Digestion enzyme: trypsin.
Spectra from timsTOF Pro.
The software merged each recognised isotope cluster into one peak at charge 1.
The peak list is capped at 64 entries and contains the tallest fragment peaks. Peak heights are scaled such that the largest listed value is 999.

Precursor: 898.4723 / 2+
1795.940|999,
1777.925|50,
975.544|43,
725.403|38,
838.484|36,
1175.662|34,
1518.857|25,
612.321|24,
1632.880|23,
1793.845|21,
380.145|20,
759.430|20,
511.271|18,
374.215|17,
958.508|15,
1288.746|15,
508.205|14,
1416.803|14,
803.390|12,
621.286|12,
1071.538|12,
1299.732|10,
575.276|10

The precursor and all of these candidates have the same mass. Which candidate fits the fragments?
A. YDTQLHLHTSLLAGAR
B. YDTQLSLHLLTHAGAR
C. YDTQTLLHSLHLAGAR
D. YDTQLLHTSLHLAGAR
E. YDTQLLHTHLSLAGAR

Answer: B

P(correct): 99%
Fragment ions:
mz,ion
374.215,y4
380.145,b3
508.205,b4
511.271,y5
612.321,y6
621.286,b5
725.403,y7
759.430,y14²⁺
803.390,b7-H2O
838.484,y8
975.544,y9
1071.538,b9
1175.662,y11
1288.746,y12
1416.803,y13
1632.880,y15
1795.940,p